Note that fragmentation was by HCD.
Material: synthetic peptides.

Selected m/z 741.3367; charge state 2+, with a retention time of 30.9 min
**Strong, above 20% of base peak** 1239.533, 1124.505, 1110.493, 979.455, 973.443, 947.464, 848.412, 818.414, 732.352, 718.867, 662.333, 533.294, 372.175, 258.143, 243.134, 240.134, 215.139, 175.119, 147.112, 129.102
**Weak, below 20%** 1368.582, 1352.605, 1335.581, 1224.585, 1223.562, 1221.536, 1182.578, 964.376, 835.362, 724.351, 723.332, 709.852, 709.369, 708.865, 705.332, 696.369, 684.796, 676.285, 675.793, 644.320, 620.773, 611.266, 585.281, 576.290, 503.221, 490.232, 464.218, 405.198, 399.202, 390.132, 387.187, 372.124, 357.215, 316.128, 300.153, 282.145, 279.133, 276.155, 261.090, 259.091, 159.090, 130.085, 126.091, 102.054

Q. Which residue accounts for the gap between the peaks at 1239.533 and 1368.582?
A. Taking the difference yields 129.049, in agreement with glutamate (E), residue mass 129.043.

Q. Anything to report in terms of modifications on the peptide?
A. No, there is none to report.

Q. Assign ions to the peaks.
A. immonium E at 102.054; y1-H2O+ at 129.102; y1-NH3+ at 130.085; y1+ at 147.112; immonium W at 159.090; a2+ at 215.139; b2+ at 243.134; y2-H2O+ at 258.143; int EE at 259.091; int EM at 261.090; y2+ at 276.155; int WE at 316.128; int EEM-H2O at 372.124; b3+ at 372.175; y3-H2O+ at 387.187; int EEM at 390.132; y3+ at 405.198; y7++ at 490.232; b4+ at 503.221; y4+ at 533.294; y9-H2O++ at 611.266; y5-H2O+ at 644.320; y5+ at 662.333; y10-H2O++ at 675.793; y10-NH3++ at 676.285; y10++ at 684.796; y6+ at 848.412; y7+ at 979.455; y8+ at 1110.493; y9-H2O+ at 1221.536; y9+ at 1239.533; y10+ at 1368.582

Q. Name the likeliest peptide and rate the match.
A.
1) LEEMMWEKEEK (99%)

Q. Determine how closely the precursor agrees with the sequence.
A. That is an error of +0.7 ppm, since the calculated m/z is 741.3362.

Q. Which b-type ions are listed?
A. b2, b3 and b4.

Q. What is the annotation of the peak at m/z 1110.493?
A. m/z: 1110.493 | Ion: y8+ | Description: the last 8 residues (MMWEKEEK), charge 1+

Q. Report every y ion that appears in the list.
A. y1, y2, y3, y4, y5, y6, y7, y8, y9 and y10.